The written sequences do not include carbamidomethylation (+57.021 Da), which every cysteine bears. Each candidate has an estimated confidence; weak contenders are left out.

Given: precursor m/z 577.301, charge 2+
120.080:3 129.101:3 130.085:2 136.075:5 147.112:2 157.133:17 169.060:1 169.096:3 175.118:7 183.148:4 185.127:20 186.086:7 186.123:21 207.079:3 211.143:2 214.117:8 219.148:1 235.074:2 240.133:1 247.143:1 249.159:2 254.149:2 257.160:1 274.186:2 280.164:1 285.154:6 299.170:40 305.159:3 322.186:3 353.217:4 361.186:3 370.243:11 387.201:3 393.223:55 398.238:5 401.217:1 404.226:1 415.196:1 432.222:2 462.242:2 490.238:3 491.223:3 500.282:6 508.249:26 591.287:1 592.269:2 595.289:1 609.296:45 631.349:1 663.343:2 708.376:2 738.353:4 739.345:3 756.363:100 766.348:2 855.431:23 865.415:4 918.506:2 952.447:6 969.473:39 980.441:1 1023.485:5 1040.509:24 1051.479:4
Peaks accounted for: y1 +R (175.12) | y2 +F (322.19) | y3 +A (393.22) | y4 +N(deam) (508.25) | y5 +T (609.30) | y6 +F (756.36) | y7 +V (855.43) | y8 +N (969.47) | y9 +A (1040.51) | b2 +IA (185.13) | b3 +N (299.17) | b4 +V (398.24) | y2-NH3 (305.16) | y4-H2O (490.24) | y4-NH3 (491.22) | y5-H2O (591.29) | y5-NH3 (592.27) | y6-H2O (738.35) | y8-NH3 (952.45) | y9-NH3 (1023.49) | a2 (157.13) | a4 (370.24) | AN internal (186.09) | NV-CO internal (186.12) | NV internal (214.12) | VF-CO internal (219.15) | VF internal (247.14) | ANV internal (285.15) | NVF internal (361.19) | ANVF internal (432.22) | immonium F (120.08)
Top hit: IANVFTN(deam)AFR, 99%
Mods: deamidation on N7
Molecular formula: C53H80N14O15
Matched intensity: 86%
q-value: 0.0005
Neutral mass: 1152.587 Da

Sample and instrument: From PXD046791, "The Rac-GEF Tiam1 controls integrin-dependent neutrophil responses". Organism(s): Mus musculus. Sample details: material: neutrophils; treatment: fMLP; bait GST-Rac1-G15A; extract: GST-Rac1-G15A pull-down, high-pH reversed-phase fractions. enzyme=trypsin. The peptide ions were fragmented by HCD; the mass spectrometer was Orbitrap Fusion Lumos.